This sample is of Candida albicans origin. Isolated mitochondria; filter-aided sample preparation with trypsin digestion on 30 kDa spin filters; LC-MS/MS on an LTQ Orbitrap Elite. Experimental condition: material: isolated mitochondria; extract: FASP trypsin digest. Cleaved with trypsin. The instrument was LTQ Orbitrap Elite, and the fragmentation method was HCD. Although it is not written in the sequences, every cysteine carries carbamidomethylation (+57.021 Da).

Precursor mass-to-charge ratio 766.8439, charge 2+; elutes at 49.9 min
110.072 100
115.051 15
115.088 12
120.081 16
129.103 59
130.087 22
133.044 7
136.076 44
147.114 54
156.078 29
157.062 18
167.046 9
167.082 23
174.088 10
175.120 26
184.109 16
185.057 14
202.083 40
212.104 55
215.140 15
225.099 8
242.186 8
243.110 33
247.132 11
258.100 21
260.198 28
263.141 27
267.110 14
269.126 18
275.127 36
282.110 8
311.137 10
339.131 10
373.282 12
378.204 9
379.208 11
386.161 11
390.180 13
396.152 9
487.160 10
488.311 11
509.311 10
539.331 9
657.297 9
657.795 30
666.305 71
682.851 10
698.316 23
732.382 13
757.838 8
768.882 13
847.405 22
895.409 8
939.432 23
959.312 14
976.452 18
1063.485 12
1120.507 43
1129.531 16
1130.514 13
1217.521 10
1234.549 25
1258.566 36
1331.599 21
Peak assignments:
147.114 y_1 +K
260.198 y_2 +L
373.282 y_3 +I
488.311 y_4 +D
732.382 y_6 +ED
847.405 y_7 +D
976.452 y_8 +E
1063.485 y_9 +S
1120.507 y_10 +G
1234.549 y_11 +N
1331.599 y_12 +P
666.305 y_12^2
202.083 b_2 +SN
129.103 y_1-H2O
130.087 y_1-NH3
242.186 y_2-H2O
1217.521 y_11-NH3
657.297 y_12-H2O^2
657.795 y_12-NH3^2
185.057 b_2-NH3
282.110 b_3-NH3
396.152 b_4-NH3
174.088 a_2
757.838 precursor-H2O^2
269.126 PNG internal
Proposed sequence: SNPNGSEDEDDILK - high, 99%
Calculated mass: 1531.6638 Da
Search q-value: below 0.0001
Protein match: Septin CDC11 (CDC11, G1UB61)
Organism: Candida albicans